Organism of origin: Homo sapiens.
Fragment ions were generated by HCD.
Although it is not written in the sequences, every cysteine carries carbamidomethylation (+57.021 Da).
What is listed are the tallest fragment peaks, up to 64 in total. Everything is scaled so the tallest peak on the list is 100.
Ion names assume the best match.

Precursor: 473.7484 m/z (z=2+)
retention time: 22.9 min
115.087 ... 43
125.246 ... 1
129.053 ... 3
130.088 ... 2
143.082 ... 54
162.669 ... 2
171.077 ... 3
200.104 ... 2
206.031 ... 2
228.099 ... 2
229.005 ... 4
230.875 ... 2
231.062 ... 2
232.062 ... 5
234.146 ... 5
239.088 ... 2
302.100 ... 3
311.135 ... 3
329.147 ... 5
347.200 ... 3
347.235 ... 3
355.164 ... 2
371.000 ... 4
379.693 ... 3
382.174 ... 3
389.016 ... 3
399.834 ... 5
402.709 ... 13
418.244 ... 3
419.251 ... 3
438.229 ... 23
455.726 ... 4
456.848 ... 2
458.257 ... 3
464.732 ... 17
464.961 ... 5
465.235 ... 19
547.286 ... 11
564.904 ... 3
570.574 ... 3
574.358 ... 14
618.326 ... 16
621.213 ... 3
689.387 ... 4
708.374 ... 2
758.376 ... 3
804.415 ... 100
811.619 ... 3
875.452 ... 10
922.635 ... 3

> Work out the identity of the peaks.
804.415,y7+
143.082,b2+
115.087,a2+
438.229,y8++
465.235,prec-NH3++
574.358,y5+
402.709,y7++
875.452,y8+
234.146,y2+
689.387,y6+
302.100,ADD internal
231.062,DD internal
130.088,y1-NH3+

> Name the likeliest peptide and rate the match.
AADDVQLSK
How sure: 0.99

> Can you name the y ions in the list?
y2, y5, y6, y7 and y8.

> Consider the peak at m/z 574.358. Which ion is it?
m/z 574.358 represents y5+, namely the last 5 residues (VQLSK), charge 1+.

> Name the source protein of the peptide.
Basal cell adhesion molecule (BCAM, P50895), residues 344 to 352.